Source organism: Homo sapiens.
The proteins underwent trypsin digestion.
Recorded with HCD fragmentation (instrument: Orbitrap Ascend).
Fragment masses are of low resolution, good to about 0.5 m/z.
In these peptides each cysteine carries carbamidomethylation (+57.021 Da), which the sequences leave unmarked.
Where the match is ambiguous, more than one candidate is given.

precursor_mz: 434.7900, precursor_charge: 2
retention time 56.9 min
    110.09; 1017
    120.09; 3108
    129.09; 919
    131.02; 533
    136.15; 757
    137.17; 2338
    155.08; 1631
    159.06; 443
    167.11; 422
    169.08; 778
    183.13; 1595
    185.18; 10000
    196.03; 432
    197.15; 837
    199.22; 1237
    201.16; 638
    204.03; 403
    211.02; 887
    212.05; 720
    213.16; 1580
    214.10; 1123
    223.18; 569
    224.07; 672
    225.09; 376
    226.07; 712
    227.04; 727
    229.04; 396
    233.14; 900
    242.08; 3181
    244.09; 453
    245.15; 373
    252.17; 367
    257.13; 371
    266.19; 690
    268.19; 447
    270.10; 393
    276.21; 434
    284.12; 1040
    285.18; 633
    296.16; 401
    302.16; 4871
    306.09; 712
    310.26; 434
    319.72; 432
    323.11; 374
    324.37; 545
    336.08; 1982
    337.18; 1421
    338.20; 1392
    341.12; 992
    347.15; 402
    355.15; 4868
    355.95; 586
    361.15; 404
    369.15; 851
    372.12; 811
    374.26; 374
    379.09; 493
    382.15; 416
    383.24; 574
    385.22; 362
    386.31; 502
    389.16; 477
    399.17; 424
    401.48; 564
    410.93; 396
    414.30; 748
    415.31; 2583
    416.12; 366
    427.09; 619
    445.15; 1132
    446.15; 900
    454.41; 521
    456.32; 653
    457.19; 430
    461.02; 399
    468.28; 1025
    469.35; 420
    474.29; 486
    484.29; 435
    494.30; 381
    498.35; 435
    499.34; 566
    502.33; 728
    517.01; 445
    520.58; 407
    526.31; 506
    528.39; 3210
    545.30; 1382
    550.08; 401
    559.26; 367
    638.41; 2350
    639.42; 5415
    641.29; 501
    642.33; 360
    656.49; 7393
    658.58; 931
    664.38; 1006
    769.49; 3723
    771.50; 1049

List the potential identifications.
* VIQLLFK(+8.01), secure

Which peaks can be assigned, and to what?
imm F = 120.09, y1-H2O = 137.17, y1 = 155.08, a2 = 185.18, b2 = 213.16, y2-H2O = 284.12, y2 = 302.16, b3-H2O = 323.11, b3 = 341.12, y3 = 415.31, y3 M+1 = 416.12, y4 = 528.39, y5-H2O = 638.41, y5-NH3 = 639.42, y5 = 656.49, y6 = 769.49

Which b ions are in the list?
b2 and b3.

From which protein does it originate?
Chromosome-associated kinesin KIF4A (KIF4A, O95239), residues 118 to 124 (shared; other genes: 1).

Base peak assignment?
m/z 185.18 represents a2, namely the first 2 residues (VI), charge 1+, minus CO.

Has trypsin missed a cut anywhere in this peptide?
None were missed.